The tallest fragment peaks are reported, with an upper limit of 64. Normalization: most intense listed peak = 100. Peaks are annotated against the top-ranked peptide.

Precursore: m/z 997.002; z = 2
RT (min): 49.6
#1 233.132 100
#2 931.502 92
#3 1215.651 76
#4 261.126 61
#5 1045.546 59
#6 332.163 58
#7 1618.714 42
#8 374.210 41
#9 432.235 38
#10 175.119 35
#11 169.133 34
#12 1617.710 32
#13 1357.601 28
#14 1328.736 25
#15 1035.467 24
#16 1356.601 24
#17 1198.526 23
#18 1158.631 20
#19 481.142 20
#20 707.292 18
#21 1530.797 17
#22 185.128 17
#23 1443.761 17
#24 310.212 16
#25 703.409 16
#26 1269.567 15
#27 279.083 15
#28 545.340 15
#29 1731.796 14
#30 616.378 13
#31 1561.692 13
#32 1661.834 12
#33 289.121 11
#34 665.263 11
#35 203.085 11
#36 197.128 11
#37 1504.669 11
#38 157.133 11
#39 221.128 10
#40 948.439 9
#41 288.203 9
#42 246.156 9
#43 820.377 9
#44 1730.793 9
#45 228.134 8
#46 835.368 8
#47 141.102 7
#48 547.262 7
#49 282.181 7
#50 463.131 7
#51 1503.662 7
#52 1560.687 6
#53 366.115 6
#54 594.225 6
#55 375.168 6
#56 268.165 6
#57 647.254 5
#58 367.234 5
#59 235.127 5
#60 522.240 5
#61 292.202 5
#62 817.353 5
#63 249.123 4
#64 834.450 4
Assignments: y1 +R (175.119), y2 +I (288.203), y5 +GTV (545.340), y6 +A (616.378), y7 +S (703.409), y8 +M (834.450), y9 +P (931.502), y10 +N (1045.546), y11 +L (1158.631), y12 +G (1215.651), y13 +L (1328.736), y14 +D (1443.761), y15 +S (1530.797), y16 +M (1661.834), b2 +AI (185.128), b3 +M(ox) (332.163), b6 +MSD (665.263), b8 +LG (835.368), b3-CH4SO (268.165), b6-H2O (647.254), b8-H2O (817.353), a2 (157.133), int(LN) (228.134), int(IM(ox)-CO) (233.132), int(IM(ox)) (261.126), int(M(ox)M) (279.083), int(M(ox)MS) (366.115), int(M(ox)MSD) (481.142)
Interpretation: AIM(ox)MSDLGLNPMSAGTVIR (prob. 99%)
Calculated monoisotopic mass: 1991.9842 Da | Backbone bonds with an ion: 15 of 18 | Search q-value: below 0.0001 | From protein: Ribosome-recycling factor (frr, B6EK54) | Location: 81-99 | Order not shown by the fragments: A1-I2, G15-V17

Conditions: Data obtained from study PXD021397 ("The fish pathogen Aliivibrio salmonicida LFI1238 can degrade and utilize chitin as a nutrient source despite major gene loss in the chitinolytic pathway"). Source organism: Aliivibrio salmonicida LFI1238. Sample details: strain: LFI1238; medium: minimal medium with 1% beta-chitin as sole carbon source; time: mid-exponential phase. The peptides result from digestion with trypsin. Which instrument and fragmentation? Q Exactive and HCD.